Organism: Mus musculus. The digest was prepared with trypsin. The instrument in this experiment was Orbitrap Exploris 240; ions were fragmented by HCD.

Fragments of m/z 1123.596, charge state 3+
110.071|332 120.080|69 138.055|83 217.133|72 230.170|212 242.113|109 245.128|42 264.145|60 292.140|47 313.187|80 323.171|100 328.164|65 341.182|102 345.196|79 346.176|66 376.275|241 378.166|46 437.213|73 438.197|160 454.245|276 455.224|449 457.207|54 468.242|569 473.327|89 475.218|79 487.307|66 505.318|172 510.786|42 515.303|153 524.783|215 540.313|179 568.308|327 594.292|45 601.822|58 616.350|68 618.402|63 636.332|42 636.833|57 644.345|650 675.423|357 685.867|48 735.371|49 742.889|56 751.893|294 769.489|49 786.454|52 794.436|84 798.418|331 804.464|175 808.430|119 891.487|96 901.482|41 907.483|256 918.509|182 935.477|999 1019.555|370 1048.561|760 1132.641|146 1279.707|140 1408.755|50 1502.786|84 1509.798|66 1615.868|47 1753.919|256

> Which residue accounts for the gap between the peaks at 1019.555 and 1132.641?
The interval measures 113.086 and matches leucine or isoleucine (L/I), residue mass 113.084.

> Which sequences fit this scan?
[TMT6plex]-DGIEPGHIPGSVNIPFTEFLTNEGLEK[TMT6plex] (prob. 99%)

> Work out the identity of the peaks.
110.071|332 [immonium H] 120.080|69 [immonium F] 138.055|83 [unknown] 217.133|72 [int. PF-CO] 230.170|212 [intact tag] 242.113|109 [int. PGS] 245.128|42 [int. PF] 264.145|60 [unknown] 292.140|47 [int. PGH] 313.187|80 [unknown] 323.171|100 [unknown] 328.164|65 [int. PFT-H2O] 341.182|102 [int. PGSV] 345.196|79 [b1+] 346.176|66 [int. PFT] 376.275|241 [y1+] 378.166|46 [int. FTE] 437.213|73 [unknown] 438.197|160 [unknown] 454.245|276 [unknown] 455.224|449 [int. PGSVN] 457.207|54 [unknown] 468.242|569 [b7++] 473.327|89 [unknown] 475.218|79 [int. PFTE] 487.307|66 [a3+] 505.318|172 [y2+] 510.786|42 [unknown] 515.303|153 [b3+] 524.783|215 [b8++] 540.313|179 [unknown] 568.308|327 [int. PGSVNI] 594.292|45 [unknown] 601.822|58 [b10++] 616.350|68 [a4+] 618.402|63 [y3+] 636.332|42 [b11-H2O++] 636.833|57 [b11-H2O++ 13C] 644.345|650 [b4+] 675.423|357 [y4+] 685.867|48 [b12-H2O++] 735.371|49 [int. PFTEFL] 742.889|56 [b13-H2O++] 751.893|294 [b13++] 769.489|49 [unknown] 786.454|52 [y5-H2O+] 794.436|84 [unknown] 798.418|331 [b6+] 804.464|175 [y5+] 808.430|119 [b14++] 891.487|96 [unknown] 901.482|41 [y6-NH3+] 907.483|256 [a7+] 918.509|182 [y6+] 935.477|999 [b7+] 1019.555|370 [y7+] 1048.561|760 [b8+] 1132.641|146 [y8+] 1279.707|140 [y9+] 1408.755|50 [y10+] 1502.786|84 [b13+] 1509.798|66 [y11+] 1615.868|47 [b14+] 1753.919|256 [y13+]